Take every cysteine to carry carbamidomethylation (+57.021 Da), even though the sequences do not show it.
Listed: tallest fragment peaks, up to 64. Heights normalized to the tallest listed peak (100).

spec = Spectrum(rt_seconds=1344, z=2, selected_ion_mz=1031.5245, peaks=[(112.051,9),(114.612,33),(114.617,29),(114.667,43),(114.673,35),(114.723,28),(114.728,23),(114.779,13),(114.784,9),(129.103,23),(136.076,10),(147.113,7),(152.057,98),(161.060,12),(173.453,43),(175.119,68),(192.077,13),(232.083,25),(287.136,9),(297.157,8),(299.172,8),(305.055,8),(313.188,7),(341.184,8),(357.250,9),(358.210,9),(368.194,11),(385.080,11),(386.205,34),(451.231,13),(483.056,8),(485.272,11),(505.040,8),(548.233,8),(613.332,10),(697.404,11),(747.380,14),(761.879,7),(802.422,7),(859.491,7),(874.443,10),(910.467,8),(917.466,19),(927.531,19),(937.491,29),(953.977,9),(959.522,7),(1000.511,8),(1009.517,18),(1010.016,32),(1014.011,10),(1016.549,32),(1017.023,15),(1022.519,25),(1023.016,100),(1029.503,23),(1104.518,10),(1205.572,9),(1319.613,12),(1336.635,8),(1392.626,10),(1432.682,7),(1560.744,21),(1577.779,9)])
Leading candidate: VGSAAVGAINTGSNQQRFER
Assignment confidence: fairly high, 90%
Monoisotopic mass: 2061.0352 Da
Share of listed intensity explained: 35%
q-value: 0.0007
Measured neutral mass: 2061.034 Da
Fragment matches:
- a2, 129.103
- y1, 175.119
- y2-NH3, 287.136
- b4-H2O, 297.157
- int AIN, 299.172
- a5, 358.210
- b5-H2O, 368.194
- b5, 386.205
- y3, 451.231
- b6, 485.272
- b8, 613.332
- y16^2, 874.443
- p-H2O^2, 1022.519
- p-NH3^2, 1023.016
- y9-NH3, 1104.518
- y10-NH3, 1205.572
- y11-NH3, 1319.613
- y11, 1336.635
- y12-NH3, 1432.682
- y14-NH3, 1560.744
- y14, 1577.779

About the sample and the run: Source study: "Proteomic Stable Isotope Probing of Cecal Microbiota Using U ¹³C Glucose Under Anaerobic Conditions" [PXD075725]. Recorded for this sample: organism: mouse cecal microbiota; treatment: 100% U-13C glucose labelling; medium: deoxygenated M9 medium with 0.3 g/L sodium thioglycolate; setting: anaerobic incubation. Protease for the digest: trypsin. Precursors were fragmented using HCD; instrument: Orbitrap Fusion Lumos.